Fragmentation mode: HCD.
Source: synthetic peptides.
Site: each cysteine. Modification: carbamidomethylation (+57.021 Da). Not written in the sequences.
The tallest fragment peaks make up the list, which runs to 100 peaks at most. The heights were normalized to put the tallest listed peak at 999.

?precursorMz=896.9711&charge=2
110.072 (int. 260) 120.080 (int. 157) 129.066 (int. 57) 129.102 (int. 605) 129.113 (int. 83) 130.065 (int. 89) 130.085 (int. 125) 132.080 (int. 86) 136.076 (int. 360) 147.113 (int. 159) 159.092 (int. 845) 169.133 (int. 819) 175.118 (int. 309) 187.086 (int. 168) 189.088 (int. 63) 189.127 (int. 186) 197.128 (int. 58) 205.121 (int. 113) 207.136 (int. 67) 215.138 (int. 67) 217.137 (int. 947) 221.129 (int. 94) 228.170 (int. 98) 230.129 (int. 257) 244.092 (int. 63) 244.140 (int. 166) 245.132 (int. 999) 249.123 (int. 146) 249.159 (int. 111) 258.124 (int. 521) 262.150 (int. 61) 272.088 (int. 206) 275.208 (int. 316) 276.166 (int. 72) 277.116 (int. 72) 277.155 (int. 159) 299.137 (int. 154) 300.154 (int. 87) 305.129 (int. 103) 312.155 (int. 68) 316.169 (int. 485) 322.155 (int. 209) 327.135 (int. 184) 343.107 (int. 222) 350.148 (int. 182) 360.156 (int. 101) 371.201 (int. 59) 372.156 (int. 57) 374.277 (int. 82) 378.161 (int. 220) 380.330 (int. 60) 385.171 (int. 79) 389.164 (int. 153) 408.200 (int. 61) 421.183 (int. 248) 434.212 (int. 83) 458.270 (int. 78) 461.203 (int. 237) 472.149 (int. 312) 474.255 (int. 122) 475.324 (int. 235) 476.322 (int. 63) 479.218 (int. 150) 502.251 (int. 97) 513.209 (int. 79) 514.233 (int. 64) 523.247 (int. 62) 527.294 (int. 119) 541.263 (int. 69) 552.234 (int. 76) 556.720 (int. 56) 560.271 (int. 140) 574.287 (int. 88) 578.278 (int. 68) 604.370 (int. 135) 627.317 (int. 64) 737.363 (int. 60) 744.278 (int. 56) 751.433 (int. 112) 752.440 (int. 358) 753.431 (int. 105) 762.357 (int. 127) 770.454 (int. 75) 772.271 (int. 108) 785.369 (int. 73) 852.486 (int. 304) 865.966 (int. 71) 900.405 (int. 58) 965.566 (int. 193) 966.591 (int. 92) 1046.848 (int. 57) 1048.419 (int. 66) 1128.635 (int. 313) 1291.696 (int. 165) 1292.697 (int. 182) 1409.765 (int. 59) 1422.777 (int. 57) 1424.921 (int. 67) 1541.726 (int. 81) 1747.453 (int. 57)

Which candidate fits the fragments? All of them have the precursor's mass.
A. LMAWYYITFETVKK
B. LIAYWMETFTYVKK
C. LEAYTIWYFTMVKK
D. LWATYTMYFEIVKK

The answer is LMAWYYITFETVKK, option A.

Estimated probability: 99%
Peak identities:
245.132 → b2
217.137 → a2
159.092 → immonium W
129.102 → y1-18
316.169 → b3
136.076 → immonium Y
275.208 → y2
1128.635 → y9
852.486 → y7
475.324 → y4
965.566 → y8
1292.697 → y10 13C
1291.696 → y10
147.113 → y1
120.080 → immonium F
389.164 → internal-MAW
479.218 → internal-TFET
604.370 → y5
130.085 → y1-17
474.255 → a4
751.433 → y6
502.251 → b4
374.277 → y3
541.263 → internal-YYIT